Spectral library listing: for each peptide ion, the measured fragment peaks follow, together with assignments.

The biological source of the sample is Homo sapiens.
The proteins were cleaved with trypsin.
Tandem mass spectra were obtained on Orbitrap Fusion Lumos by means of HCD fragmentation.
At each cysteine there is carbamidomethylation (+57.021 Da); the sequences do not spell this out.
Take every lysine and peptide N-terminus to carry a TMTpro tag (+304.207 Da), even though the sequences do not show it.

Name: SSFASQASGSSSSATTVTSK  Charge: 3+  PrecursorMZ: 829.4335
159.076(33) (int AS)
178.406(911)
178.412(336)
178.416(41)
185.092(53)
216.098(91) (int SQ)
230.170(76)
233.180(49)
238.119(35)
284.160(38)
301.114(33)
305.214(76) (intact tag)
349.196(141)
383.706(93)
388.287(40)
392.246(35) (b1)
392.712(77)
401.225(48)
447.736(106)
451.320(350) (y1)
456.741(139)
479.279(63) (b2)
483.255(74)
492.260(392)
493.270(30)
508.341(32)
518.257(33)
526.771(84)
528.204(35)
535.776(83)
538.352(492) (y2)
541.795(46)
555.281(184)
564.286(56)
598.798(74)
607.803(68)
626.348(224) (b3)
633.309(44)
638.398(63)
639.400(999) (y3)
640.989(30)
642.313(59)
659.921(36)
685.828(63)
688.431(57)
697.384(415) (b4)
711.334(70)
738.468(356) (y4)
747.352(38)
755.858(53)
766.407(57) (b5-H2O)
784.417(210) (b5)
788.479(33)
789.479(299)
797.412(40)
801.440(40)
806.293(49)
820.395(30)
839.516(223) (y5)
842.507(65)
852.482(42)
865.908(34)
869.495(36)
870.501(241)
884.479(34) (a6)
894.463(59) (b6-H2O)
912.475(382) (b6)
929.714(53)
940.563(304) (y6)
955.518(32) (a7)
983.511(423) (b7)
993.589(36) (y7-H2O)
1011.601(97) (y7)
1052.535(44) (b8-H2O)
1070.543(207) (b8)
1098.631(70) (y8)
1127.567(126) (b9)
1185.661(65) (y9)
1214.596(129) (b10)
1272.697(48) (y10)
1301.630(78) (b11)
1370.643(35) (b12-H2O)
1388.664(60) (b12)
1429.811(30)
1475.695(46) (b13)
1496.635(32)
1496.826(33)
1497.622(50)
1497.836(87)
1500.636(35)
1500.844(49)
1501.647(52)
1501.849(53)
1502.646(89)
1503.852(138)
1528.717(38) (b14-H2O)
1546.735(67) (b14)
1644.260(30)
1822.180(74)
1822.385(46)
Estimated probability: 99%

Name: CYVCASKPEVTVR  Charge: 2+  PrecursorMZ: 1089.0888
121.064(151)
121.068(50)
121.120(52)
149.412(40)
149.434(46)
149.447(48)
149.456(63)
149.460(52)
149.464(46)
149.469(63)
149.473(39)
149.477(65)
149.482(75)
149.486(53)
149.491(104)
149.495(86)
149.499(94)
149.504(123)
149.508(70)
149.512(157)
149.517(185)
149.521(201)
149.526(369)
149.531(291)
149.535(361)
149.539(881)
149.544(999)
149.549(539)
149.554(259)
149.558(392)
149.563(275)
149.567(187)
149.572(200)
149.576(94)
149.580(109)
149.585(107)
149.589(69)
149.593(113)
149.598(73)
149.602(59)
149.607(84)
149.611(42)
149.615(65)
149.620(61)
149.624(38)
149.628(67)
149.633(40)
149.642(50)
149.650(45)
149.655(43)
149.664(47)
149.685(39)
149.699(40)
175.119(181) (y1)
178.388(44)
178.399(108)
178.409(782)
178.422(62)
230.170(143)
233.180(39)
305.214(107) (intact tag)
375.235(54) (y3)
388.288(47)
437.250(68) (a1)
465.245(212) (b1)
474.303(169) (y4)
600.314(60) (a2)
628.309(180) (b2)
699.381(68) (a3)
700.399(244) (y6)
726.406(39)
727.377(185) (b3)
739.897(41)
887.409(85) (b4)
902.480(44)
937.486(57)
953.001(38)
958.446(42) (b5)
959.447(42) (b5 M+1)
1044.087(69)
1045.478(38) (b6)
1059.573(48)
1067.578(67)
1080.585(123) (precursor-NH3++)
1081.079(330)
1132.701(60) (y7)
1133.705(66) (y7 M+1)
1219.733(103) (y8)
1290.771(101) (y9)
1450.798(238) (y10)
1451.804(333) (y10 M+1)
1477.781(90) (b7)
1478.783(106) (b7 M+1)
1549.872(83) (y11)
1550.873(136) (y11 M+1)
1712.931(90) (y12)
1713.935(198)
1873.964(79)
1946.003(44)
1949.008(126)
Estimated probability: 99%

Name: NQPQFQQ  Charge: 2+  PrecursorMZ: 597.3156
110.071(30)
115.087(90)
120.081(275) (immonium F)
147.077(149) (y1)
149.457(17)
149.466(17)
149.472(15)
149.476(15)
149.481(22)
149.486(18)
149.491(29)
149.496(21)
149.501(30)
149.506(28)
149.511(31)
149.516(54)
149.521(53)
149.526(98)
149.531(79)
149.536(121)
149.541(253)
149.547(212)
149.552(84)
149.557(101)
149.562(82)
149.567(55)
149.572(52)
149.577(23)
149.582(35)
149.587(24)
149.592(28)
149.597(25)
149.602(17)
149.607(23)
149.616(18)
149.626(14)
149.631(16)
149.641(16)
156.077(40)
165.102(64)
178.408(144)
198.124(23) (int QP-CO)
209.092(22)
213.087(15)
223.071(32)
226.119(252) (int QP)
230.170(21)
231.113(17)
240.098(55)
241.082(97)
257.125(241) (y2-H2O)
258.109(202) (y2-NH3)
259.108(30)
260.164(15)
274.162(29)
275.135(49) (y2)
276.134(151) (int QF)
291.665(17)
300.178(65)
305.215(43) (intact tag)
314.175(39)
322.689(61)
323.225(29)
328.166(28)
331.202(57)
337.151(17)
369.692(40)
373.187(54) (int PQF)
387.166(18)
390.214(16)
391.263(16) (a1)
405.177(48) (y3-NH3)
419.258(284) (b1)
420.715(19)
422.204(32) (y3)
434.258(21)
436.285(122)
451.321(16)
460.252(32)
484.219(21)
501.246(29) (int QPQF)
519.322(178) (a2)
530.290(53) (b2-NH3)
547.317(999) (b2)
644.370(40) (b3)
647.315(26) (y5)
661.396(44)
727.407(16)
744.433(136) (a4)
755.402(51) (b4-NH3)
760.927(15)
772.428(428) (b4)
874.474(26)
875.506(14)
891.501(98) (a5)
902.471(19) (b5-NH3)
919.496(111) (b5)
936.522(22)
1019.559(15) (a6)
1047.555(33) (b6)
Estimated probability: 99%